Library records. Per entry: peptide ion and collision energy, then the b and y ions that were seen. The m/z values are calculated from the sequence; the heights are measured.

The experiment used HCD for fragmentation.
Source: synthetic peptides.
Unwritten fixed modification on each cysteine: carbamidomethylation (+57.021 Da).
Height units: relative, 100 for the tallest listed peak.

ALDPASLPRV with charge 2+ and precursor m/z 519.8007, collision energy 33
185.128 26 b2
300.155 15 b3
370.227 60 y7++
371.240 19 y3
397.208 1 b4
427.740 5 y8++
484.324 9 y4
571.356 44 y5
642.393 34 y6
739.446 100 y7
854.473 30 y8

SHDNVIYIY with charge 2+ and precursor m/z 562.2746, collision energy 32
182.081 53 y1
225.098 9 b2
277.122 2 b5++
295.165 22 y2
333.664 4 b6++
340.125 5 b3
454.168 17 b4
458.229 1 y3
553.237 85 b5
666.321 100 b6
829.384 75 b7
942.468 8 b8

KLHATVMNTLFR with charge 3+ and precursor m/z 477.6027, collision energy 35
175.119 97 y1
218.139 3 y3++
242.186 8 b2
276.169 16 b5++
322.187 64 y2
325.703 12 b6++
379.245 13 b3
391.205 9 y6++
435.271 52 y3
448.245 3 b8++
450.282 9 b4
498.768 4 b9++
536.319 65 y4
551.330 23 b5
650.362 100 y5
651.853 3 y11++
781.403 43 y6
880.471 5 y7
895.482 3 b8

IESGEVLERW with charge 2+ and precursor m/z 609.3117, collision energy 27
205.097 3 y1
243.134 44 b2
330.166 5 b3
361.198 6 y2
387.187 1 b4
488.248 2 y8++
490.241 10 y3
507.267 1 b9++
516.230 3 b5
552.770 2 y9++
603.325 22 y4
615.298 3 b6
702.393 19 y5
831.436 6 y6
888.457 15 y7
975.489 100 y8
1013.526 3 b9
1104.532 18 y9

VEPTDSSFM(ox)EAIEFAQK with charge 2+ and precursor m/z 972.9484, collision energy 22
229.118 2 b2
275.171 1 y2
346.208 3 y3
493.277 3 y4
622.320 4 y5
629.278 1 b6
735.404 2 y6
806.441 1 y7
858.893 100 y15++
923.414 2 y16++
935.483 1 y8
1082.519 1 y9
1229.587 2 y10
1316.619 2 y11
1323.577 1 b12
1403.651 3 y12
1518.678 1 y13
1716.779 2 y15

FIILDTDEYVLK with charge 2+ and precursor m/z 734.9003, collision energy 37
147.113 10 y1
260.197 19 y2
261.160 100 b2
359.265 15 y3
374.244 11 b3
522.329 16 y4
651.371 10 y5
766.398 5 y6
867.446 12 y7
982.473 22 y8
1095.557 20 y9
1208.641 13 y10

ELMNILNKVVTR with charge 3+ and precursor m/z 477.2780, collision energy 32
175.119 17 y1
243.134 11 b2
276.167 22 y2
301.703 11 y5++
358.724 26 y6++
375.235 73 y3
415.266 48 y7++
471.808 45 y8++
474.303 64 y4
528.830 89 y9++
577.834 2 b10++
594.350 100 y10++
602.398 28 y5
650.892 9 y11++
716.441 67 y6
829.525 67 y7
942.609 9 y8
1056.652 6 y9

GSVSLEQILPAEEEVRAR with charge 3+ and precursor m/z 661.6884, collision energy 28
145.061 2 b2
244.129 3 b3
331.161 8 b4
444.245 2 b5
501.326 1 y4
528.775 30 y9++
585.317 37 y10++
641.859 33 y11++
701.346 1 b7
705.889 50 y12++
770.410 100 y13++
814.430 1 b8
826.952 40 y14++
870.468 82 y15++
920.002 6 y16++
1056.543 3 y9

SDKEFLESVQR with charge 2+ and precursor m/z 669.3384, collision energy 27
175.119 14 y1
203.066 4 b2
303.178 11 y2
331.161 27 b3
402.246 8 y3
460.204 64 b4
489.278 44 y4
568.309 100 y9++
607.272 28 b5
618.321 63 y5
625.822 13 y10++
720.356 18 b6
731.405 61 y6
849.399 8 b7
878.473 86 y7
936.431 2 b8
1007.516 60 y8
1035.499 2 b9
1135.611 3 y9
1163.558 3 b10

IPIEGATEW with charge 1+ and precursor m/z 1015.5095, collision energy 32
205.097 10 y1
211.144 100 b2
324.228 26 b3
334.140 9 y2
435.187 8 y3
453.271 70 b4
510.292 31 b5
581.329 46 b6
682.377 24 b7
692.289 15 y6
805.373 3 y7
811.420 39 b8
902.425 44 y8

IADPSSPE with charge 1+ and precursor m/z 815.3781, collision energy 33
185.128 4 b2
245.113 100 y2
300.155 21 b3
332.145 31 y3
397.208 6 b4
484.240 6 b5
516.230 42 y5
571.272 36 b6
631.257 5 y6

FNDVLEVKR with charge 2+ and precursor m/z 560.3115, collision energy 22
262.119 33 b2
377.146 67 b3
486.777 33 y8++
531.325 33 y4
644.409 100 y5
743.477 33 y6
858.504 67 y7

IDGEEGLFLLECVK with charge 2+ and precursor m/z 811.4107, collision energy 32
147.113 10 y1
229.118 36 b2
246.181 8 y2
286.140 30 b3
406.212 43 y3
415.182 11 b4
535.254 43 y4
544.225 4 b5
601.246 15 b6
648.339 54 y5
714.330 5 b7
761.423 52 y6
861.399 7 b8
908.491 100 y7
974.483 5 b9
1021.575 20 y8
1078.597 72 y9
1207.639 56 y10
1336.682 7 y11
1393.703 29 y12
1508.730 27 y13